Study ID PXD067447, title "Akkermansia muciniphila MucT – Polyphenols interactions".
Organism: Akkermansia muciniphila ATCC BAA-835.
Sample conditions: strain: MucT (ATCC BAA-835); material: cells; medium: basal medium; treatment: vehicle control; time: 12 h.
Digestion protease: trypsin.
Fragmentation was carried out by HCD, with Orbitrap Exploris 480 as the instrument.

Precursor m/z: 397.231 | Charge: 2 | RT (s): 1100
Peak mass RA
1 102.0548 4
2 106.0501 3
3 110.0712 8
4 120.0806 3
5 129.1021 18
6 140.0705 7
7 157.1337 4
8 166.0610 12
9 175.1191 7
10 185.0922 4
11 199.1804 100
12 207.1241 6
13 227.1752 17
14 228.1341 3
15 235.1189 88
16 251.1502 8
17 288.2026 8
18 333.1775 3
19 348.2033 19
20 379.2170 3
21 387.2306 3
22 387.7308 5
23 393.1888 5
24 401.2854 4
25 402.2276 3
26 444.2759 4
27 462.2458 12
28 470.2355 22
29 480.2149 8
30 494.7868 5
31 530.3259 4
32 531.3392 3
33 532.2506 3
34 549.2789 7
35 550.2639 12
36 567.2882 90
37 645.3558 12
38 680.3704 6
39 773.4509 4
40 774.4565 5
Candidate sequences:
1) IIPHLNS | 95%
2) ILPHINS | 5%
Modifications: none | Monoisotopic mass: 792.4494 Da | Matched intensity: 75% | Backbone bonds with an ion: 5 of 6 | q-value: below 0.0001 | Observed mass: 792.447 Da | Order taken from the database: L5-N6
Fragment ions (first sequence): y1 = 106.0501, y3 = 333.1775, y4 = 470.2355, y5 = 567.2882, y6 = 680.3704, b2 = 227.1752, y5-H2O = 549.2789, y5-NH3 = 550.2639, a2 = 199.1804, int(PH-CO) = 207.1241, int(LN) = 228.1341, int(PH) = 235.1189, int(HL) = 251.1502, int(IPH) = 348.2033, int(PHLN) = 462.2458, Imm-H = 110.0712
Likely co-fragmented peptide: ETALKDEIIR (3+), giving y1 = 175.1191, y2 = 288.2026, y3 = 401.2854, y4 = 530.3259, y5 = 645.3558, y6 = 773.4509